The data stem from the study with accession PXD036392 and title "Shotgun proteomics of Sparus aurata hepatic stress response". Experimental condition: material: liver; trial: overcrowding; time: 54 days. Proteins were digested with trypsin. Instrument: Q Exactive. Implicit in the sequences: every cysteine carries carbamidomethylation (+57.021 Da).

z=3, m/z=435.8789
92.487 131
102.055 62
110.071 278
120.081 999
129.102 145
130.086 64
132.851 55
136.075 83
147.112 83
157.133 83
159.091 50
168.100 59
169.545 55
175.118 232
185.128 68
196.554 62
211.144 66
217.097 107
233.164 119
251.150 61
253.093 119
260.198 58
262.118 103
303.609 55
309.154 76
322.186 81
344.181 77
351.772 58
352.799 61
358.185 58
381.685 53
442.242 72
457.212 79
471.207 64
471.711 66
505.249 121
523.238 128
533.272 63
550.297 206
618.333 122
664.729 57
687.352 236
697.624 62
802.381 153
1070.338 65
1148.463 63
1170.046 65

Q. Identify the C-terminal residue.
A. R (arginine).

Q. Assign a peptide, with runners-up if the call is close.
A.
#1 IFNEDHDLFR: confident

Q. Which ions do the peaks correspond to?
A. imm. E at 102.055, imm. H at 110.071, imm. F at 120.081, y1 at 175.118, a2 at 233.164, int DH at 253.093, int FN at 262.118, y2 at 322.186, y5²⁺ at 344.181, y7-H2O²⁺ at 457.212, y8²⁺ at 523.238, y4-NH3 at 533.272, y4 at 550.297, y5 at 687.352, y6 at 802.381